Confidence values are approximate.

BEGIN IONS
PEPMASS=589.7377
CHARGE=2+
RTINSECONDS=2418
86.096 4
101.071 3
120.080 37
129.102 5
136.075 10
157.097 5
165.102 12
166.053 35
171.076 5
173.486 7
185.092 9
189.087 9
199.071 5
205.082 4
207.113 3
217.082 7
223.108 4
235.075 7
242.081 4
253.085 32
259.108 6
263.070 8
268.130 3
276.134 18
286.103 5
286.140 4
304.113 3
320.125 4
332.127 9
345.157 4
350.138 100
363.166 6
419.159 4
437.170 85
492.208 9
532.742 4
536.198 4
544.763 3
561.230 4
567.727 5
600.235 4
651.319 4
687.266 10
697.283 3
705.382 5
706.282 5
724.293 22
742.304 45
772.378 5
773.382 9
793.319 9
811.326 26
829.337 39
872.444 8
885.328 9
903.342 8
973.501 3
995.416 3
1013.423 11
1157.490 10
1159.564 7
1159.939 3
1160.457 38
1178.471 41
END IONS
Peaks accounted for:
y3 350.138
y4 437.170
b6 742.304
p 1178.471
b7 829.337
imm F 120.080
y1 166.053
y2 253.085
b7-H2O 811.326
b6-H2O 724.293
b2 276.134
b9 1013.423
imm Y 136.075
y6 687.266
b4 492.208
y8-H2O 885.328
y3-H2O 332.127
y2-CH4SO 189.087
SP internal 185.092
y8 903.342
SE internal 217.082
y2-H2O 235.075
b2-NH3 259.108
b3 363.166
SES-H2O internal 286.103
SP-CO internal 157.097
SE-H2O internal 199.071
y5 600.235
b5-H2O 561.230
y4-H2O 419.159
y3-CH4SO 286.140
b3-H2O 345.157
b9-H2O 995.416
SES internal 304.113
imm Q 101.071
Suggested sequence: FQSESYSPSM(+15.99) (0.99)
Mods: oxidation on M10; Theoretical neutral mass: 1177.4598 Da; Error: +0.9 ppm; Bonds covered: 8 of 9; Stretches of unproven order: F1-Q2

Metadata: Sampled organism(s): Homo sapiens. The peptides were not produced by a protease digestion step. MS used: Orbitrap Fusion.